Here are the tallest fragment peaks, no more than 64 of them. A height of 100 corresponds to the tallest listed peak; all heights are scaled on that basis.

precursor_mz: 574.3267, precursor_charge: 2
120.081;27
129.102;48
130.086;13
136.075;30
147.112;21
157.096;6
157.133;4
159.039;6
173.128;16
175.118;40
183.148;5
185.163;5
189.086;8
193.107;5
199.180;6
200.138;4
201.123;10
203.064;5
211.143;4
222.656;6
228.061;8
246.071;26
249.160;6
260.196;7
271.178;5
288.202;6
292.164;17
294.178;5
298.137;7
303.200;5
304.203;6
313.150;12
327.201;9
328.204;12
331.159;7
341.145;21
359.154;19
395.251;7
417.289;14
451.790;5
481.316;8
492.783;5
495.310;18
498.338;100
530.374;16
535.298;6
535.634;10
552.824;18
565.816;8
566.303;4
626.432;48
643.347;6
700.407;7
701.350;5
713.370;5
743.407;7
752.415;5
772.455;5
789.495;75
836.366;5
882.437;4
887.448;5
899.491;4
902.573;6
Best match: (+43.01)-DSLYKPILR [99%]
Modified residues: carbamylation on the N-terminus; Species: Homo sapiens; Residues the ladder does not order: P6-I7
Explained peaks: 498.34 = y4, 789.50 = y6, 626.43 = y5, 175.12 = y1, 136.08 = imm(Y), 246.07 = b2, 341.15 = b3-H2O, 359.15 = b3, 495.31 = y8^2, 292.16 = int. YK, 173.13 = int. SL-CO, 201.12 = int. SL, 565.82 = precursor-NH3^2, 228.06 = b2-H2O, 481.32 = y4-NH3, 331.16 = a3, 395.25 = y6^2, 159.04 = b1, 902.57 = y7, 288.20 = y2, 183.15 = int. PI-CO, 271.18 = y2-NH3, 451.79 = y7^2, 211.14 = int. PI

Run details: Origin (species): Homo sapiens. Conditions of this sample: run type: fraction series; strain: HEK293; material: cells; dose: 1 mg peptide; fraction: 04. The protease used was trypsin. Spectra were acquired by HCD fragmentation.